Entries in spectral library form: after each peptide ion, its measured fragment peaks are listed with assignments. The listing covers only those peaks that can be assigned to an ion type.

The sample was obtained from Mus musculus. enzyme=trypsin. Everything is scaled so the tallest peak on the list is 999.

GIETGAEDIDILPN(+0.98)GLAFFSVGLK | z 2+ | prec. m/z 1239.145
mz 143.118 abund 79 [a2]
mz 147.113 abund 46 [y1]
mz 171.112 abund 70 [b2]
mz 270.108 abund 37 [internal PN(+0.98)G]
mz 300.154 abund 38 [b3]
mz 317.218 abund 113 [y3]
mz 359.157 abund 66 [internal ETGA]
mz 373.135 abund 52 [internal GAED]
mz 383.192 abund 60 [b4-H2O]
mz 401.204 abund 49 [b4]
mz 416.287 abund 52 [y4]
mz 454.230 abund 60 [internal PN(+0.98)GLA]
mz 458.226 abund 51 [b5]
mz 501.267 abund 41 [a6]
mz 503.319 abund 127 [y5]
mz 511.251 abund 68 [b6-H2O]
mz 529.262 abund 78 [b6]
mz 640.288 abund 42 [b7-H2O]
mz 650.387 abund 133 [y6]
mz 658.305 abund 54 [b7]
mz 755.317 abund 61 [b8-H2O]
mz 773.329 abund 71 [b8]
mz 797.462 abund 107 [y7]
mz 886.412 abund 72 [b9]
mz 983.424 abund 41 [b10-H2O]
mz 1001.437 abund 88 [b10]
mz 1038.598 abund 283 [y10]
mz 1096.518 abund 55 [b11-H2O]
mz 1114.527 abund 78 [b11]
mz 1153.626 abund 224 [y11]
mz 1232.674 abund 84 [y12-H2O]
mz 1250.677 abund 999 [y12]
mz 1363.762 abund 146 [y13]
mz 1476.854 abund 53 [y14]
mz 1477.848 abund 71 [y14 13C]
mz 1591.876 abund 86 [y15]
mz 1592.872 abund 102 [y15 13C]
Estimated confidence: very high

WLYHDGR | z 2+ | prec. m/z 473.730
mz 110.072 abund 402 [imm H]
mz 136.076 abund 490 [imm Y]
mz 158.092 abund 128 [y1-NH3]
mz 159.092 abund 618 [imm W]
mz 175.119 abund 616 [y1]
mz 232.140 abund 610 [y2]
mz 242.617 abund 218 [y4²⁺]
mz 272.176 abund 704 [a2]
mz 300.171 abund 171 [b2]
mz 301.129 abund 114 [internal YH]
mz 324.148 abund 234 [y5²⁺]
mz 347.167 abund 206 [y3]
mz 380.689 abund 117 [y6²⁺]
mz 465.216 abund 607 [precursor-NH3²⁺]
mz 484.225 abund 349 [y4]
mz 647.289 abund 999 [y5]
mz 760.373 abund 353 [y6]
Estimated confidence: very high

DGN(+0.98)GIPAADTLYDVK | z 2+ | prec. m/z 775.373
mz 129.102 abund 24 [y1-H2O]
mz 130.086 abund 20 [y1-NH3]
mz 141.102 abund 37 [internal PA-CO]
mz 145.061 abund 259 [a2]
mz 147.113 abund 40 [y1]
mz 169.098 abund 60 [internal PA]
mz 173.056 abund 123 [b2]
mz 230.077 abund 34 [internal GN(+0.98)G]
mz 240.135 abund 65 [internal PAA]
mz 246.181 abund 90 [y2]
mz 286.139 abund 24 [internal N(+0.98)GI]
mz 288.082 abund 17 [b3]
mz 327.095 abund 124 [b4-H2O]
mz 345.103 abund 385 [b4]
mz 355.161 abund 187 [internal PAAD]
mz 361.208 abund 33 [y3]
mz 430.193 abund 335 [a5]
mz 440.177 abund 45 [b5-H2O]
mz 456.207 abund 51 [internal PAADT]
mz 458.186 abund 86 [b5]
mz 493.230 abund 32 [internal DTLY]
mz 524.270 abund 110 [y4]
mz 546.782 abund 104 [y10²⁺]
mz 608.261 abund 19 [b7-H2O]
mz 637.351 abund 42 [y5]
mz 738.400 abund 86 [y6]
mz 853.434 abund 39 [y7]
mz 924.465 abund 92 [y8]
mz 995.499 abund 66 [y9]
mz 1074.545 abund 38 [y10-H2O]
mz 1092.556 abund 999 [y10]
Estimated confidence: very high